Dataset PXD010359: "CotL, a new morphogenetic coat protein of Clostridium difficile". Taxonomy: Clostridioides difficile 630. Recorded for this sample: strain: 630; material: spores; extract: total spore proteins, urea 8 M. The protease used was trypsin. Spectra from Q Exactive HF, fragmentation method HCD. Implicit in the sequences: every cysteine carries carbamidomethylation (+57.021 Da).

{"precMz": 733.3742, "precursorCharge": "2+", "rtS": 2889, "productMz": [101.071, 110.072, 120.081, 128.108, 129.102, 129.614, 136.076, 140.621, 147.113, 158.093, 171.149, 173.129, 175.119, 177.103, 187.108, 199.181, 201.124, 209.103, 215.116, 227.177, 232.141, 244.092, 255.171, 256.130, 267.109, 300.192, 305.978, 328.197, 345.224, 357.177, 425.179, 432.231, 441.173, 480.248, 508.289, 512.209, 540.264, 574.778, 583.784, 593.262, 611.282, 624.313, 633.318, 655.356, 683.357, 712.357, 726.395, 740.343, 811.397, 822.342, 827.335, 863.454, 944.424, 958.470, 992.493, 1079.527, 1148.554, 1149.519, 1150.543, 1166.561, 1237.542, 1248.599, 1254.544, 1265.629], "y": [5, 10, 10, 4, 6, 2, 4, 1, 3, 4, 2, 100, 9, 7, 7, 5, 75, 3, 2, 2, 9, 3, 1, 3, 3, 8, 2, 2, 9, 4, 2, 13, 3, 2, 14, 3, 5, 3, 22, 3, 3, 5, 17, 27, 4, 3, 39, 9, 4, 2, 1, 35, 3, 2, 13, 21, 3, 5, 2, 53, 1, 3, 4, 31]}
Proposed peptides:
#1 TVVSSEHAFYLGR	near certain, 99%
Calculated monoisotopic mass: 1464.7361 Da; Precursor mass error: -1.6 ppm; Matched intensity: 86%; Bond coverage: 11 of 12; Species: Clostridioides difficile; Precursor neutral mass: 1464.734 Da; Residues whose order the peaks leave open: T1-V2
Fragment assignments: 175.12 -> y(1) | 232.14 -> y(2) | 345.22 -> y(3) | 508.29 -> y(4) | 655.36 -> y(5) | 726.40 -> y(6) | 863.45 -> y(7) | 432.23 -> y(7)^2+ | 992.49 -> y(8) | 1079.53 -> y(9) | 540.26 -> y(9)^2+ | 1166.56 -> y(10) | 583.78 -> y(10)^2+ | 1265.63 -> y(11) | 633.32 -> y(11)^2+ | 201.12 -> b(2) | 300.19 -> b(3) | 811.40 -> b(8) | 958.47 -> b(9) | 158.09 -> y(1)-NH3 | 215.12 -> y(2)-NH3 | 328.20 -> y(3)-NH3 | 1148.55 -> y(10)-H2O | 574.78 -> y(10)-H2O^2+ | 1248.60 -> y(11)-NH3 | 624.31 -> y(11)-H2O^2+ | 173.13 -> a(2) | 187.11 -> int(VS) | 209.10 -> int(HA) | 267.11 -> int(EH) | 425.18 -> int(SEHA) | 441.17 -> int(SSEH) | 110.07 -> imm. H | 120.08 -> imm. F | 136.08 -> imm. Y